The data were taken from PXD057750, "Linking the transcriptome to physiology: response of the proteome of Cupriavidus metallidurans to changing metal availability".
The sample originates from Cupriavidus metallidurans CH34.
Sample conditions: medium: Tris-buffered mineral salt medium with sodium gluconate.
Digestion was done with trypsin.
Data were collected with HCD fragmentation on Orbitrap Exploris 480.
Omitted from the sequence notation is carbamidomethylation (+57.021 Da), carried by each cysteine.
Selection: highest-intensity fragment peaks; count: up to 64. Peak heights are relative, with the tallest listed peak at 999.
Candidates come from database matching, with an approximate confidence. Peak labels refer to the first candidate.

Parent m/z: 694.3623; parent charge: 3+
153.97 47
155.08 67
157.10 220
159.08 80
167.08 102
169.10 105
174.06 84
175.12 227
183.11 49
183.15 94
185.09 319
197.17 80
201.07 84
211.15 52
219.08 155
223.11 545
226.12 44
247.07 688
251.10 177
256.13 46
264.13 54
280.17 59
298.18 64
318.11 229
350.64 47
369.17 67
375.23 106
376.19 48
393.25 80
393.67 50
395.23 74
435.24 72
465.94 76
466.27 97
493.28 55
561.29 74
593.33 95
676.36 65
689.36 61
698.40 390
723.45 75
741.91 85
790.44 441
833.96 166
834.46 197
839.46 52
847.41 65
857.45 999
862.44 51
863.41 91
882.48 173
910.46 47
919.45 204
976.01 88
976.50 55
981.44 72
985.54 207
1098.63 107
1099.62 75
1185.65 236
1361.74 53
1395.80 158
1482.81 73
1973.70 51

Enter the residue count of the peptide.
Length: 20 residues.

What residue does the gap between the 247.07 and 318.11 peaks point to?
The observed gap, 71.04, agrees with the residue mass of alanine (A), 71.04.

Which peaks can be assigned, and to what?
157.10 int. PS-28, 167.08 int. PS-18, 169.10 int. AP, 175.12 y1, 185.09 int. PS, 219.08 a2, 247.07 b2, 256.13 int. APS, 318.11 b3, 369.17 int. PSPS, 375.23 y3, 395.23 int. PSPI, 493.28 y9(2+), 561.29 y5, 593.33 y11(2+), 689.36 y6, 698.40 y13(2+), 741.91 y14(2+), 790.44 y15(2+), 833.96 y16(2+), 834.46 y16(2+)+i, 857.45 y8, 882.48 y17(2+), 985.54 y9, 1098.63 y10, 1185.65 y11, 1395.80 y13, 1482.81 y14

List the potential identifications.
#1 MDAPSPSPISLKPAQADTVR (99%)

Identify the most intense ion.
The annotation at m/z 857.45 is y8, which stands for the last 8 residues (PAQADTVR), charge 1+.

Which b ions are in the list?
b2 and b3.

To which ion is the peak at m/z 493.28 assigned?
m/z 493.28 is identified as y9(2+), representing the last 9 residues (KPAQADTVR), charge 2+.

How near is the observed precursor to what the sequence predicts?
m/z calculated: 694.3614. Resulting error: +1.3 ppm.